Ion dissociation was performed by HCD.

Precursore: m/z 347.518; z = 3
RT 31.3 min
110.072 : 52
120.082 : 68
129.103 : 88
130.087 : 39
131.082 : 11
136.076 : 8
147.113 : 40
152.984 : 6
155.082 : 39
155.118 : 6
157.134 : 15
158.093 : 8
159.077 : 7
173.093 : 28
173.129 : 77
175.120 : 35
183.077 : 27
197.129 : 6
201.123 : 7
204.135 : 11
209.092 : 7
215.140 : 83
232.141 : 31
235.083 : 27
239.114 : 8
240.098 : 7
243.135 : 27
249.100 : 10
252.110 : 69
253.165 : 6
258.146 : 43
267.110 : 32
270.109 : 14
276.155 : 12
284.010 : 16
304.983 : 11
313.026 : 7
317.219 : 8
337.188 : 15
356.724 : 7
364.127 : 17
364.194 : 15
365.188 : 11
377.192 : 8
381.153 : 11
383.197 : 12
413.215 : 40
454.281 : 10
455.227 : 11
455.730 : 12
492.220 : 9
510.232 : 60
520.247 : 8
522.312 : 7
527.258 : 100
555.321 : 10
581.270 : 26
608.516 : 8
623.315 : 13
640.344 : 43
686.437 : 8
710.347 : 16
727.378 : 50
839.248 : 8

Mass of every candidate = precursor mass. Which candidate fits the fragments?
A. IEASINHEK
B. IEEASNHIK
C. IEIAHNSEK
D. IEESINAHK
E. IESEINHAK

Candidate A: IEASINHEK.

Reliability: 99%
Marked peaks: 147.11 = y1 +K, 276.16 = y2 +E, 413.22 = y3 +H, 527.26 = y4 +N, 640.34 = y5 +I, 727.38 = y6 +S, 364.19 = y6^2+, 243.14 = b2 +IE, 383.20 = b7^2+, 129.10 = y1-H2O, 130.09 = y1-NH3, 258.15 = y2-H2O, 510.23 = y4-NH3, 623.32 = y5-NH3, 710.35 = y6-NH3, 455.23 = y8-H2O^2+, 215.14 = a2, 131.08 = internal AS-CO, 159.08 = internal AS, 173.13 = internal SI-CO, 201.12 = internal SI, 239.11 = internal HE-CO, 249.10 = internal HE-H2O, 252.11 = internal NH, 267.11 = internal HE, 381.15 = internal NHE, 110.07 = Imm-H, 455.73 = y8-H2O^2+ 13C